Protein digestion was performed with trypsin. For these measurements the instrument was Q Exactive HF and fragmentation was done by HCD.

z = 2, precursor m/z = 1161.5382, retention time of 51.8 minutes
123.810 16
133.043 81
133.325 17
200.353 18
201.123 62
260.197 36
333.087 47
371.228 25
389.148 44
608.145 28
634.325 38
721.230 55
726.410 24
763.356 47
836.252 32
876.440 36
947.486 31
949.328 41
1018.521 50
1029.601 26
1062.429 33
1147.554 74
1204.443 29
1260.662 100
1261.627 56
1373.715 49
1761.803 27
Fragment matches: y2 +IK (260.197), y5 +NME (634.325), y6 +E (763.356), y7 +I (876.440), y8 +A (947.486), y9 +A (1018.521), y10 +E (1147.554), y11 +I (1260.662), y12 +I (1373.715), b3 +DIC(cam) (389.148), b6 +GDC(cam) (721.230), b7 +D (836.252), b8 +L (949.328), b9 +I (1062.429), y3-H2O (371.228), a2 (201.123), int C(cam)GD (333.087), immonium C(cam) (133.043)
Ranking:
1. DIC(cam)GDC(cam)DLIIEAAIENMEIK (very strong)
PTMs: carbamidomethylation on C3 and carbamidomethylation on C6
Formula: C96H160N24O36S3
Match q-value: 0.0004